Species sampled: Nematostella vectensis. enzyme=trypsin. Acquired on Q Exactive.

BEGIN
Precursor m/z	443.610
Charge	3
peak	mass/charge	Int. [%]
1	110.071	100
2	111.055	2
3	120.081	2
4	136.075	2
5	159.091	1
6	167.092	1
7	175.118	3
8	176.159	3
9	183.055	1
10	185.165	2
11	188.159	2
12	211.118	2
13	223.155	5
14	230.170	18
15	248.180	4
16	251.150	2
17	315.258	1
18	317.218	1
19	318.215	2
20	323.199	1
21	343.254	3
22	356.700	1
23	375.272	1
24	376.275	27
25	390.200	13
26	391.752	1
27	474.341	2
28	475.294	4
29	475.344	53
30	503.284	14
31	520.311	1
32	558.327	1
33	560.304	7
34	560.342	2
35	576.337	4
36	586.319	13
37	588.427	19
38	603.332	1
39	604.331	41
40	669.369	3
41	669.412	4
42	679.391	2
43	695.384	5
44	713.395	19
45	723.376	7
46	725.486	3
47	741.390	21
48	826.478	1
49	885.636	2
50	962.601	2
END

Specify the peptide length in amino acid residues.
Peptide length = 7 residues.

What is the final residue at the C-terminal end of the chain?
Lysine (K)

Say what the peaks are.
110.071  imm(H)
223.155  HI-CO internal
230.170  whole tag
251.150  HI internal
376.275  y1+
390.200  b1+
475.294  a2+
475.344  y2+
503.284  b2+
576.337  a3+
586.319  b3-H2O+
588.427  y3+
604.331  b3+
713.395  a4+
723.376  b4-H2O+
725.486  y4+
741.390  b4+

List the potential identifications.
[TMT6plex]-C[Carbamidomethyl]LTHIVK[TMT6plex] - confident